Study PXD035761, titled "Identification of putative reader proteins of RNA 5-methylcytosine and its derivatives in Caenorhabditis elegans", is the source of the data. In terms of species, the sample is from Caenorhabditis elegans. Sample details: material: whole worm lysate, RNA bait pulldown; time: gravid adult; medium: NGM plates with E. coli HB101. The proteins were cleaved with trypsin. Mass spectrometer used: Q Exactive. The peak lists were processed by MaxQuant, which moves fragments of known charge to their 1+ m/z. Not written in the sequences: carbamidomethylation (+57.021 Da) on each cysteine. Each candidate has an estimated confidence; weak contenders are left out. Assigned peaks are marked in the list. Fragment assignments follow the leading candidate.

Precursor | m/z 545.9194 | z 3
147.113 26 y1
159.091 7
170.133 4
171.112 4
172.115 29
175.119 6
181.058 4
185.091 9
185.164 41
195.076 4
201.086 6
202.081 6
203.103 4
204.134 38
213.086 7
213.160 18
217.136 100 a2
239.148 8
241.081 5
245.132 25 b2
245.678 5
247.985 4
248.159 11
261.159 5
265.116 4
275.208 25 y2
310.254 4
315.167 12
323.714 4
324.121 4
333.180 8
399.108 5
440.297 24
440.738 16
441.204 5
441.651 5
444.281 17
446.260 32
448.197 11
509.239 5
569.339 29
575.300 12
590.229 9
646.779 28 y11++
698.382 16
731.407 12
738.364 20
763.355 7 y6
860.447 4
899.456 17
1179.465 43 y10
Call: MIVLGDDEEDEDKK
Probability: 90%
Mods: none
Theoretical neutral mass: 1634.7345 Da
Precursor mass error: +1.1 ppm
Share of listed intensity explained: 34%
From protein: Ribosomal RNA-processing protein 12-like conserved domain-containing protein (CELE_Y46E12BL.2, Q965N8)
Residues: 1179-1192
Species: Caenorhabditis elegans
Measured neutral mass: 1634.736 Da